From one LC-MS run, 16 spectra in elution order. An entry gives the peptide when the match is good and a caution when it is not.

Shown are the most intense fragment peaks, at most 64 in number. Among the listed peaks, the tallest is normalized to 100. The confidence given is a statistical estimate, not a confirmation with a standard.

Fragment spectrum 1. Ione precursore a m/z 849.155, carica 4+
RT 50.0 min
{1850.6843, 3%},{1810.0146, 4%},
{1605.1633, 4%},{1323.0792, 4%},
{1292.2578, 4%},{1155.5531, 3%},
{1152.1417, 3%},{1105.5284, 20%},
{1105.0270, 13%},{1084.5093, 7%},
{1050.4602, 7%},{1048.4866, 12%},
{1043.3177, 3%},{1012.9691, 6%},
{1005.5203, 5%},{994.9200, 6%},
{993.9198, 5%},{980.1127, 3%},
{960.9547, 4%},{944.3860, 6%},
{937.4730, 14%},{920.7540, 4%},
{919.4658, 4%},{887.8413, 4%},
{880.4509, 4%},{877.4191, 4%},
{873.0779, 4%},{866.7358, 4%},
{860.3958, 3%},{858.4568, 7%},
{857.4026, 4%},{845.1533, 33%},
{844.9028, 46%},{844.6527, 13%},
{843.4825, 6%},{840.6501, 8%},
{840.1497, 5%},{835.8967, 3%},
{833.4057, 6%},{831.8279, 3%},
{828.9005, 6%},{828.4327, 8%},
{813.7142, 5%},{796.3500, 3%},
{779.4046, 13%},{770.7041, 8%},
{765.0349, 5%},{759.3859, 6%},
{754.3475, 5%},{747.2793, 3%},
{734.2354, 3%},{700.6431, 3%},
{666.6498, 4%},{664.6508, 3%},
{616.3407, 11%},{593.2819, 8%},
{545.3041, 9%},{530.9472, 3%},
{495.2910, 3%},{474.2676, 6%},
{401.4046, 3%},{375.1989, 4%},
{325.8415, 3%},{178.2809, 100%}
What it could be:
1. VNLIGEHTDYNGGHVFPC[+71.0371]ALTM[+15.9949]GTYAAVAER, 90%
Neutral mass: 3392.591 Da
Peaks accounted for: precursor-NH3^4 844.90, precursor-NH3^4+i 845.15, b(20)^2+i 1105.53, y(9) 937.47, y(7) 779.40, b(20)^2 1105.03, precursor-H2O^4 844.65, b(19)^2 1048.49, y(6) 616.34, y(5) 545.30, b(21)^3 770.70, y(11)^2 593.28, y(10) 1084.51, y(4) 474.27, b(18)^2 1012.97, b(14)^2 754.35, b(16)^2 877.42, y(9)-H2O 919.47, y(3) 375.20, y(8) 880.45, b(21)^2 1155.55

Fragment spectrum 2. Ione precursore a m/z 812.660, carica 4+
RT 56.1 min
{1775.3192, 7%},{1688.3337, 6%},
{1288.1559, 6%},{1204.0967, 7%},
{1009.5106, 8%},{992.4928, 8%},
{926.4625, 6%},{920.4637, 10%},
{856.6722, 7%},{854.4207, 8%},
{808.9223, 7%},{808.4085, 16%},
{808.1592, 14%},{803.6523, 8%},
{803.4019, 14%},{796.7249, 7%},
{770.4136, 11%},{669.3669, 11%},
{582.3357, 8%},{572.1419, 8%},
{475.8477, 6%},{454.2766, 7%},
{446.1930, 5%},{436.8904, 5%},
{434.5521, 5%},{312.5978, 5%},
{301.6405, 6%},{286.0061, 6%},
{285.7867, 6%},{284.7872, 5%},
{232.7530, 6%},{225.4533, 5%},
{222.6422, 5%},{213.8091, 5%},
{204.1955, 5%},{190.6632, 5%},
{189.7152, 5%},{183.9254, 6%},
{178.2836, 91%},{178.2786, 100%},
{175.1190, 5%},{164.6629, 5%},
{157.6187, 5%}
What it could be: no confident match
Neutral mass: 3246.611 Da

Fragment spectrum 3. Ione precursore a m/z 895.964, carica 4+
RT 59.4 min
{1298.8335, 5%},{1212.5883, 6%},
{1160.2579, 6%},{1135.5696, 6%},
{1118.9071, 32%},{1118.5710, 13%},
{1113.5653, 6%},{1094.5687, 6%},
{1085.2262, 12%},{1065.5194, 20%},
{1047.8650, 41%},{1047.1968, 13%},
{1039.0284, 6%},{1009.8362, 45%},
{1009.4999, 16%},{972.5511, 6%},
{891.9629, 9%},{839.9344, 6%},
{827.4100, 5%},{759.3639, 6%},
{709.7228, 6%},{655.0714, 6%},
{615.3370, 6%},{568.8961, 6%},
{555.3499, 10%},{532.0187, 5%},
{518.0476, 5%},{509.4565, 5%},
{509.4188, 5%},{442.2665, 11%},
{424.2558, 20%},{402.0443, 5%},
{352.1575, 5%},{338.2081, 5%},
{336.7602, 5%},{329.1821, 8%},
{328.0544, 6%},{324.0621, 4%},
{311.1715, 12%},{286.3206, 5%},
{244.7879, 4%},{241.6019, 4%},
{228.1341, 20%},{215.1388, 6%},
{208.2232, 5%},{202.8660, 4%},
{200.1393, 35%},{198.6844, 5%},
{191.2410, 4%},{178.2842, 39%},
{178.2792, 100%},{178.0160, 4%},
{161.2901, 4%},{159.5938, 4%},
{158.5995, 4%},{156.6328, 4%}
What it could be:
1. NITILPFSAENIKPGM(+15.99)TVIAGNAFPDTHPEIEK, 60%
Neutral mass: 3579.827 Da
Peaks accounted for: y(28)^3+i 1009.84, a(2) 200.14, y(31)^3+i 1118.91, y(9) 1065.52, b(2) 228.13, b(4)-H2O 424.26, y(28)^3 1009.50, y(29)^3 1047.20, y(31)^3 1118.57, b(3)-H2O 311.17, b(4) 442.27, b(5) 555.35, b(3) 329.18, y(5) 615.34, y(10) 1212.59

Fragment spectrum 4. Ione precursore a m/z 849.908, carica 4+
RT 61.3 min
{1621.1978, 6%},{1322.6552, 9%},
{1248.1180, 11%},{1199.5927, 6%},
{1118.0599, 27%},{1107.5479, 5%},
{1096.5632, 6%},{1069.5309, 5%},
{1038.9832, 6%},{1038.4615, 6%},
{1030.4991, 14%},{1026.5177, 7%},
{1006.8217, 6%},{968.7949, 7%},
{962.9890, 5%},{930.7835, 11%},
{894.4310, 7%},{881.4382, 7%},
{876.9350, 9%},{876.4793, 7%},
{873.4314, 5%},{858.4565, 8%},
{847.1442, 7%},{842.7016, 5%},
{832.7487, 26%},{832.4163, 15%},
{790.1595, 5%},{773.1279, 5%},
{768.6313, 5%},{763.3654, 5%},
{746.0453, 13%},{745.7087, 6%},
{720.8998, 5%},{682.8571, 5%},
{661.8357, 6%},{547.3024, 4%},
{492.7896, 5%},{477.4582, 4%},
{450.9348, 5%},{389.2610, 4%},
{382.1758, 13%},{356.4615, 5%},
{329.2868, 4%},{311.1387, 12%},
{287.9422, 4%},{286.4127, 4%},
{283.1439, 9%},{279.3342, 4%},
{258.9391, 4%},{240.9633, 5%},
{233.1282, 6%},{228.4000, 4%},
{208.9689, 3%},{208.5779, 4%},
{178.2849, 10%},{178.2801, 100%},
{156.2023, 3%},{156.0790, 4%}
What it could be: not identified
Neutral mass: 3395.603 Da

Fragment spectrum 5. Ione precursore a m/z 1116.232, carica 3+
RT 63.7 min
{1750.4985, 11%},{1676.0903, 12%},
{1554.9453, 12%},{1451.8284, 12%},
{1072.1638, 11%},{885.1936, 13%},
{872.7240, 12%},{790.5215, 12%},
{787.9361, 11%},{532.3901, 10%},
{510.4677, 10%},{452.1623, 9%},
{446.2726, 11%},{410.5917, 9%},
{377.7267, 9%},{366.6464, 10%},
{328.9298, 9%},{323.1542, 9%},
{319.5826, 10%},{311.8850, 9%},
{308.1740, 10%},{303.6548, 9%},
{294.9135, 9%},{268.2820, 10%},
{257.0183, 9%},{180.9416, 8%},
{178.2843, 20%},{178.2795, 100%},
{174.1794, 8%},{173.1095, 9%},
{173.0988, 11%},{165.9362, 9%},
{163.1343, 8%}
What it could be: unassigned
Neutral mass: 3345.674 Da

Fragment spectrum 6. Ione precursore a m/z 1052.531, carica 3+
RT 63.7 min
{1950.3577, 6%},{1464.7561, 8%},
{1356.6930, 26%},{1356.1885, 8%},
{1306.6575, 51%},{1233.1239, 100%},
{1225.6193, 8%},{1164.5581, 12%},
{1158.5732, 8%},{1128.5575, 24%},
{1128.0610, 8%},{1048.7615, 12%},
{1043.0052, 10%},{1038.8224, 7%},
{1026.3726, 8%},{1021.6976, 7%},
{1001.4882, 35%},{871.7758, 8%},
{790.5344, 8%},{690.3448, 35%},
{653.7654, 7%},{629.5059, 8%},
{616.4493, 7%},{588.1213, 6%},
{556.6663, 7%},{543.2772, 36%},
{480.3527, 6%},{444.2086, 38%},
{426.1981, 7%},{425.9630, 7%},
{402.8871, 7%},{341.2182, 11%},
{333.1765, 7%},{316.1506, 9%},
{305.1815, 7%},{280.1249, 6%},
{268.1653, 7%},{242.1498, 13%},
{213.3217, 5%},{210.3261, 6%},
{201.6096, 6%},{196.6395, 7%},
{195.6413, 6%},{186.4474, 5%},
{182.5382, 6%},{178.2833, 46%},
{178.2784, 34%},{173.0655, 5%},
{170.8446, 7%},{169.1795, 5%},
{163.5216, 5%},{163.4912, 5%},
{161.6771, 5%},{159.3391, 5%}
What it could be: unassigned
Neutral mass: 3154.571 Da
A peptide near this m/z would explain some peaks: SDLQVFPIGLGTNAVGGHNLYPNLNEETGK [z=3] - y(3) 305.18, b(3) 316.15, b(4) 444.21, b(5) 543.28, b(6) 690.34, y(9) 1001.49, y(10) 1164.56

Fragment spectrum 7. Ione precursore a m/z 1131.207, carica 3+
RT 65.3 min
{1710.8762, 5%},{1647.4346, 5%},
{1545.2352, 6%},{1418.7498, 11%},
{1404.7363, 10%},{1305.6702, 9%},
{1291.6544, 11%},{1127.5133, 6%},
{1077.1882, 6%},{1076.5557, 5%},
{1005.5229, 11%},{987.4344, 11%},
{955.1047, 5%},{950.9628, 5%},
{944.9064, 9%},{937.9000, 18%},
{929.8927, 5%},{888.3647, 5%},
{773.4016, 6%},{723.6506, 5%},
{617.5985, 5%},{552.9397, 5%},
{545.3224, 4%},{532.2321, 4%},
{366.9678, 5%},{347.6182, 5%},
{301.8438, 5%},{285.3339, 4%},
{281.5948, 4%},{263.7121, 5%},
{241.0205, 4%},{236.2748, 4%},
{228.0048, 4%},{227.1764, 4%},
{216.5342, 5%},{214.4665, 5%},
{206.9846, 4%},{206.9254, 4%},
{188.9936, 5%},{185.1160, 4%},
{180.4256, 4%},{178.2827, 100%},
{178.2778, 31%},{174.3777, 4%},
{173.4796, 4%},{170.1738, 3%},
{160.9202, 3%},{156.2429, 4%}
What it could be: not identified
Neutral mass: 3390.599 Da

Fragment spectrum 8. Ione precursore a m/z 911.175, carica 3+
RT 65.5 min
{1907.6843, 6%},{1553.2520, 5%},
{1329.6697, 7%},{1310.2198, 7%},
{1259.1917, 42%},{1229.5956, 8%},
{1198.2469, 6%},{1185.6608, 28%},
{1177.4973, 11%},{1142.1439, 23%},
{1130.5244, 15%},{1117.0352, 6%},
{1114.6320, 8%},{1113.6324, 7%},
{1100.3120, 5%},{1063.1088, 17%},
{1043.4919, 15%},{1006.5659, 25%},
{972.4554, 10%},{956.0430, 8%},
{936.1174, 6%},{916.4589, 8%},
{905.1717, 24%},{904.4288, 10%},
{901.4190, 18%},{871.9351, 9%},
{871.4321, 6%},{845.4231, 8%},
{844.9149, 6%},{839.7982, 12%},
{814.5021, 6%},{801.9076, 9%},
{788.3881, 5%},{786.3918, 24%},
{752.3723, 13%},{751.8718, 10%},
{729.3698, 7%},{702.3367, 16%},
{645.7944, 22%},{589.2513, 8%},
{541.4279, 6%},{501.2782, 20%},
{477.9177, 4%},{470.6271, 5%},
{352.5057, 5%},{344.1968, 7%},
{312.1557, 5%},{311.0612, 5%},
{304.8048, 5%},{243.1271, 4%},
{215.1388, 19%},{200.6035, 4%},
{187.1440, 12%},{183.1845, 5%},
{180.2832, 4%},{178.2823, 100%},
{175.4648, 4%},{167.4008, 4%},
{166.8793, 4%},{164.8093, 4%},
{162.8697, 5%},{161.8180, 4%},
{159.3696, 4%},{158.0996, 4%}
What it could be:
1. ITFSGTLTVGALAEELGKEPSELIKK, 45%
2. ITFSGTLTVGALAEELGKEPSEIIKK, 45%
The I/L forms fit the peaks equally well.
Neutral mass: 2730.503 Da
Peaks accounted for (first sequence): y(24)^2 1259.19, y(23)^2 1185.66, y(19)^2 1006.57, precursor-H2O^3 905.17, y(22)^2 1142.14, b(2) 215.14, y(20)^2 1063.11, y(24)^3 839.80, a(2) 187.14, y(18)^2 956.04, y(21)^2 1113.63, b(3)-H2O 344.20, y(7) 814.50

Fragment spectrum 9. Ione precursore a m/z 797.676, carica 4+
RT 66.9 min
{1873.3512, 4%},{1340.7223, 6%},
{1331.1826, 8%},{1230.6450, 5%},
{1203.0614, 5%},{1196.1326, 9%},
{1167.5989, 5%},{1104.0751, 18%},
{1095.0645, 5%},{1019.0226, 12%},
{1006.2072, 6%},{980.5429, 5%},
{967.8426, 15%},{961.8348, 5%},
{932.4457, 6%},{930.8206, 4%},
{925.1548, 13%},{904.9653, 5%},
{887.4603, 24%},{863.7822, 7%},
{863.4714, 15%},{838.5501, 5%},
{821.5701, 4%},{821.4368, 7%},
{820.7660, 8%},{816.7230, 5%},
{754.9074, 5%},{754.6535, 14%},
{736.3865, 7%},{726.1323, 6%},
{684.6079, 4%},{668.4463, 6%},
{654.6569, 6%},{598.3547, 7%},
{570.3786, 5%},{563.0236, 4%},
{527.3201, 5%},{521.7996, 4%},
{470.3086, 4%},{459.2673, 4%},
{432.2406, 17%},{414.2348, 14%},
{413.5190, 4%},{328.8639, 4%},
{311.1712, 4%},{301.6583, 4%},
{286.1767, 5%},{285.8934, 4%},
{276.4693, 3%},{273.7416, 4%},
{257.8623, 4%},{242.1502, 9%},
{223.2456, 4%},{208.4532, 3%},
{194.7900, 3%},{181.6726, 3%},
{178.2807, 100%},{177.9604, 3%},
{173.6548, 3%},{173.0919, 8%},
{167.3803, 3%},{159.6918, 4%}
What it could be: no peptide assigned
Neutral mass: 3186.675 Da

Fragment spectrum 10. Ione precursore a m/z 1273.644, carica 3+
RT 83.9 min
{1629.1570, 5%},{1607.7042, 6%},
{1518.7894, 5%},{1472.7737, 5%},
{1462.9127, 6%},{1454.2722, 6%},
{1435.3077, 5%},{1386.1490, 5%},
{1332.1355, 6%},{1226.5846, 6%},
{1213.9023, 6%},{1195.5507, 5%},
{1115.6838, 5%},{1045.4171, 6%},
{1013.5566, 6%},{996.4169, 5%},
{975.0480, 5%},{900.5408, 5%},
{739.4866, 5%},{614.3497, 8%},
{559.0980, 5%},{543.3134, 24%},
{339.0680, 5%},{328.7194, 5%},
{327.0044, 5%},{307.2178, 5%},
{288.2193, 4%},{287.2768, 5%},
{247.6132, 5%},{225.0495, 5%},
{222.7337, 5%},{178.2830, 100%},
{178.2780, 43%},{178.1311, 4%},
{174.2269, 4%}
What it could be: no peptide assigned
Neutral mass: 3817.910 Da

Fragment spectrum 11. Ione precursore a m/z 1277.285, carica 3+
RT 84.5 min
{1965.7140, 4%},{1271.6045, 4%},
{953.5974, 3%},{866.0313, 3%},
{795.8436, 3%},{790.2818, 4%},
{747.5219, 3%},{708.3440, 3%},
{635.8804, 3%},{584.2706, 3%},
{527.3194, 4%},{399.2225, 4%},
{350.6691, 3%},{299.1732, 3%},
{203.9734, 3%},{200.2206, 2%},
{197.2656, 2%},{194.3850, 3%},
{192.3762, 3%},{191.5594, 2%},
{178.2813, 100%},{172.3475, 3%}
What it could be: unknown
Neutral mass: 3828.833 Da

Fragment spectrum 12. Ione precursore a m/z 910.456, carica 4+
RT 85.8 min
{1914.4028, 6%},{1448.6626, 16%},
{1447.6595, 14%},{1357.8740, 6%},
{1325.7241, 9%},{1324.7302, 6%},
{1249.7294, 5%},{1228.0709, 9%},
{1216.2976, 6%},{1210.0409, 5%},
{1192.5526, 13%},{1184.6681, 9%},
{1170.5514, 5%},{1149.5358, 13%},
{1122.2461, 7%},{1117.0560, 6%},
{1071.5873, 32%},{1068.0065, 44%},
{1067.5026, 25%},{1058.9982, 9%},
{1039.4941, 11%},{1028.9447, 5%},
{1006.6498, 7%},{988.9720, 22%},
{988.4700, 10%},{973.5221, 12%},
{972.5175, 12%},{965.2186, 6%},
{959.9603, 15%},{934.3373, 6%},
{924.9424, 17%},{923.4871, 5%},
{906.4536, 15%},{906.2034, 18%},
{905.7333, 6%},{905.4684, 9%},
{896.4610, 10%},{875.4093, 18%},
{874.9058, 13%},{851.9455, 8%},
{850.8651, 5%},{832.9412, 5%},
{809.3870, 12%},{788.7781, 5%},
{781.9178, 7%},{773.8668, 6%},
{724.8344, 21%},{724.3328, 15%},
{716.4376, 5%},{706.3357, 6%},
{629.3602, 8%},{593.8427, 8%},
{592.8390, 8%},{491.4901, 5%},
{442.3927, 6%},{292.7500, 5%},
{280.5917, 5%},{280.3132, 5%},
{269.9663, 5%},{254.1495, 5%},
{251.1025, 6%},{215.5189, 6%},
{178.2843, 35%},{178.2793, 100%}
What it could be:
1. LPIWIADYVLASYGTGAVMAVPGHDERDFEFAK, 90%
Modified residues: none | Chemical formula: C169H248N40O48S | Monoisotopic mass: 3637.7915 Da | Intensity explained: 50% | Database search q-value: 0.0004 | Neutral mass: 3637.795 Da
Peaks accounted for: y(20)^2+i 1068.01, b(9) 1071.59, y(20)^2 1067.50, y(18)^2+i 988.97, y(12)^2+i 724.83, precursor-NH3^4 906.20, y(15)^2+i 875.41, y(12)+i 1448.66, precursor-NH3^4+i 906.45, y(12)^2 724.33, y(17)^2 959.96, y(12) 1447.66, y(22)^2 1192.55, y(15)^2 874.91, b(8)+i 973.52, y(14)^2 809.39, b(8) 972.52, y(18)^2 988.47, y(20)-NH3^2 1059.00, b(12)-H2O+i 1325.72, b(10) 1184.67, y(23)^2 1228.07, b(12)-H2O 1324.73, y(13)^2 773.87, internal VPG 254.15

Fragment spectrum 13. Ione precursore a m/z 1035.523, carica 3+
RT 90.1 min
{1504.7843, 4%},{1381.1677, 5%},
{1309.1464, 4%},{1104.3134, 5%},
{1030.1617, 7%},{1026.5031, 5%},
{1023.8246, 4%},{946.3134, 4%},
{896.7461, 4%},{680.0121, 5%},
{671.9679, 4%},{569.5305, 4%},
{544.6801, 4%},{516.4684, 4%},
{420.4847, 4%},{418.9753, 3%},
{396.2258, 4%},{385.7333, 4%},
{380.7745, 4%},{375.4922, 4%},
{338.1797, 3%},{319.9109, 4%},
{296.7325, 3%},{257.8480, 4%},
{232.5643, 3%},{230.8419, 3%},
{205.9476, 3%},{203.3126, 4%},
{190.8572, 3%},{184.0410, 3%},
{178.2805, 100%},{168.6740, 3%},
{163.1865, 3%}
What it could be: no peptide assigned
Neutral mass: 3103.547 Da

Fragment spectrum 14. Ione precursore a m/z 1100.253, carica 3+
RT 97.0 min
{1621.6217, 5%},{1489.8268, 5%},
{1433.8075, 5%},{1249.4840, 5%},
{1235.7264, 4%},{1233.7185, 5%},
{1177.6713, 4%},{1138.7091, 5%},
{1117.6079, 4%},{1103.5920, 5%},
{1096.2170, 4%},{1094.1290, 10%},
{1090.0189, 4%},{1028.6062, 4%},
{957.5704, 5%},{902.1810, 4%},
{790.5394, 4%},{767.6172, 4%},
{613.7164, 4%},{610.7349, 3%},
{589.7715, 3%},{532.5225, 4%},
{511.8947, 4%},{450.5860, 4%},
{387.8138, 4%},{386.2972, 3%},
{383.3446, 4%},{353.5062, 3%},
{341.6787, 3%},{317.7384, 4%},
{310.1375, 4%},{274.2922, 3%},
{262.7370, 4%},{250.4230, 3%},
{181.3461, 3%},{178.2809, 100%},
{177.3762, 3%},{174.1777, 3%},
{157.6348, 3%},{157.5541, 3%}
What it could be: unknown
Neutral mass: 3297.737 Da

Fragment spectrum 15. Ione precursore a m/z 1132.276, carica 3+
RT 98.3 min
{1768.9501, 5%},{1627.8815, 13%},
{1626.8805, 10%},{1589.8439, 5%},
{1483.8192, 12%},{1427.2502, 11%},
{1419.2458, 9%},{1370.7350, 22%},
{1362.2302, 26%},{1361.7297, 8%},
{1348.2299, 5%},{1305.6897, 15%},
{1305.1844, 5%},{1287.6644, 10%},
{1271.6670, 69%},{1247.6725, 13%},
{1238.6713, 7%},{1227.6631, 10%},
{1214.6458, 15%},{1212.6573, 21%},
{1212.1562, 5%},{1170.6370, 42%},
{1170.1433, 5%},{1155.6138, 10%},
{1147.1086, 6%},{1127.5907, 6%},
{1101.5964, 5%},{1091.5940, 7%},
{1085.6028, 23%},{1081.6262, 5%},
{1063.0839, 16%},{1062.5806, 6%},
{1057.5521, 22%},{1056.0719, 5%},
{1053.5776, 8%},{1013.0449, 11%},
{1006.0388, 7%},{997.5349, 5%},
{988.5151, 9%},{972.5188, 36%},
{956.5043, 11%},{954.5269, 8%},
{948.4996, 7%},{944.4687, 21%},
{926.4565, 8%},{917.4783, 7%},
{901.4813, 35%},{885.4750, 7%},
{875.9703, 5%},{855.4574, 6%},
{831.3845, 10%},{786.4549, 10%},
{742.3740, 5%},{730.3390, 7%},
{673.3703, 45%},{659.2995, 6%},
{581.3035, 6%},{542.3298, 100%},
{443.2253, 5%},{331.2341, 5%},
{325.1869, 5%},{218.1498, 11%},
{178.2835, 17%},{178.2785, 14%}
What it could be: no reliable match
Neutral mass: 3393.806 Da

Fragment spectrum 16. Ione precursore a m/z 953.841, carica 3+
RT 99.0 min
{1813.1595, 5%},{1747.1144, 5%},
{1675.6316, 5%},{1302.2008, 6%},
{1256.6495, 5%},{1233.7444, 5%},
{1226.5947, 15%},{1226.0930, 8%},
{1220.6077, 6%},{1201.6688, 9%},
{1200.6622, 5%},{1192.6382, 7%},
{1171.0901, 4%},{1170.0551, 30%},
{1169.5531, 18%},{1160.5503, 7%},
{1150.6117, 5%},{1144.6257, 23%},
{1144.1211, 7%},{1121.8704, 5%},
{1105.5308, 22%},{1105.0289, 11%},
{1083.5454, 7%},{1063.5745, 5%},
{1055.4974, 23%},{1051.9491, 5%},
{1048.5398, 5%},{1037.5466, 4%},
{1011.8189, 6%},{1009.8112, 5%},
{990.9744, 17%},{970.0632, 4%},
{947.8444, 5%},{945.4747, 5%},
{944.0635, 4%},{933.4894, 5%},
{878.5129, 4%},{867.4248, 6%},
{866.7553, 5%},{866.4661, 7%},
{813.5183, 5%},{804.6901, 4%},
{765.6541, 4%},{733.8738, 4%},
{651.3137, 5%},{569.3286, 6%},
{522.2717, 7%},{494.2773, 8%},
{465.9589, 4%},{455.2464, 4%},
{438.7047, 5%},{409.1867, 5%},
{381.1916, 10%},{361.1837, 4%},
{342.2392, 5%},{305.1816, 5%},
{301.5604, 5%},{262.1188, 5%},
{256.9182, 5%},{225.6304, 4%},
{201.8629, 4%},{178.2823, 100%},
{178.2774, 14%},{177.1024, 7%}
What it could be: unknown
Neutral mass: 2858.501 Da

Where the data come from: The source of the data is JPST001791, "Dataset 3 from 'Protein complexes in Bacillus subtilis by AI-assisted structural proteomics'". The biological material was derived from Bacillus subtilis subsp. subtilis str. 168. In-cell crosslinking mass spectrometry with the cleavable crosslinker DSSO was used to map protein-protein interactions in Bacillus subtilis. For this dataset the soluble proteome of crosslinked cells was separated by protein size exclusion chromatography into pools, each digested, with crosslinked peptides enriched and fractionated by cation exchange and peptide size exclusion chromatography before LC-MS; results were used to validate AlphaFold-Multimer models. Sample details: strain: 168; material: cells, soluble proteome; treatment: in-cell crosslinking with DSSO; extract: crosslinked peptides enriched by cation exchange and size exclusion chromatography. Proteolysis: trypsin. The peptides were measured on Orbitrap Fusion Lumos.